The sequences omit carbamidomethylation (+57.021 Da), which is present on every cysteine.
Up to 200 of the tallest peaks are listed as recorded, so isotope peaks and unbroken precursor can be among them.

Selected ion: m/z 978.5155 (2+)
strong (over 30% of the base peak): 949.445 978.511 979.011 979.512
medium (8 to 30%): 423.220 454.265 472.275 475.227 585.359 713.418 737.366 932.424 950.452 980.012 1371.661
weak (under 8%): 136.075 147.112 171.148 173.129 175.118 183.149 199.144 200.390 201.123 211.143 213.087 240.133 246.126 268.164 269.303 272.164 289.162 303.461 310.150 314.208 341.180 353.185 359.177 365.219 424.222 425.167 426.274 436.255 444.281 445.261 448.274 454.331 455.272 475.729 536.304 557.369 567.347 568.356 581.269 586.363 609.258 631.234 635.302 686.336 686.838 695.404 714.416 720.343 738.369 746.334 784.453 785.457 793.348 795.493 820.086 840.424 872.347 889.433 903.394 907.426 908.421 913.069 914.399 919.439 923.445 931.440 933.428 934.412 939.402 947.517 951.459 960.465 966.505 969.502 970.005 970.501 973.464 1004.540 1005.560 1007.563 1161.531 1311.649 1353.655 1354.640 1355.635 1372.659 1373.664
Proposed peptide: SLLSAIPLPDPDYERNR
Estimated probability: 0.99
Mods: none | Monoisotopic mass: 1955.0112 Da | Intensity explained: 78% | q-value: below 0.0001 | Protein: Oligopeptide ABC transporter ATP-binding protein (BATR1942_03370, A0ABN3Z9S8) | Protein positions: 249-265 | Species: Bacillus atrophaeus | Precursor neutral mass: 1955.016 Da | Order not fixed by the main ion series: S1-L2, S4-A5, P7-L8, P9-D10, P11-D12, Y13-E14
Explained peaks:
  175.118 y1
  289.162 y2
  445.261 y3
  737.366 y5
  949.445 y7
  1161.531 y9
  581.269 y9 2+
  1371.661 y11
  686.336 y11 2+
  201.123 b2
  314.208 b3
  472.275 b5
  585.359 b6
  795.493 b8
  1007.563 b10
  720.343 y5-NH3
  931.440 y7-H2O
  932.424 y7-NH3
  1353.655 y11-H2O
  1354.640 y11-NH3
  454.265 b5-H2O
  567.347 b6-H2O
  173.129 a2
  444.281 a5
  969.502 precursor-H2O 2+
  978.511 precursor 2+
  183.149 IP-CO internal
  211.143 IP internal
  213.087 PD internal
  423.220 PLPD internal
  425.167 PDPD internal
  635.302 PLPDPD internal
  136.075 imm. Y
  424.222 PLPD internal 13C
  455.272 b5-H2O 13C
  568.356 b6-H2O 13C
  586.363 b6 13C
  686.838 y11 2+ 13C
  738.369 y5 13C
  933.428 y7-NH3 13C
  950.452 y7 13C
  951.459 y7 13C2
  970.005 precursor-H2O 2+ 13C
  970.501 precursor-H2O 2+ 13C2
  979.011 precursor 2+ 13C
  979.512 precursor 2+ 13C2
  980.012 precursor 2+ 13C3
  1355.635 y11-NH3 13C
  1372.659 y11 13C
  1373.664 y11 13C2
Probably mixed in: VVCIGCGVTIQTEDNNGLGYAPPASLTK [z=3] - y1 147.112, b2 199.144, y4 448.274, y7 713.418, b7 746.334, y8 784.453, y9 947.517, y10 1004.540

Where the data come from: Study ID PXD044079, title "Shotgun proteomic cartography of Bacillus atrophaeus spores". Species sampled: Bacillus atrophaeus ATCC 9372. Experimental condition: strain: ATCC 9372; material: spores; extract: SDS-PAGE single band, trypsin digest. Protease for the digest: trypsin. These spectra were measured on Q Exactive HF.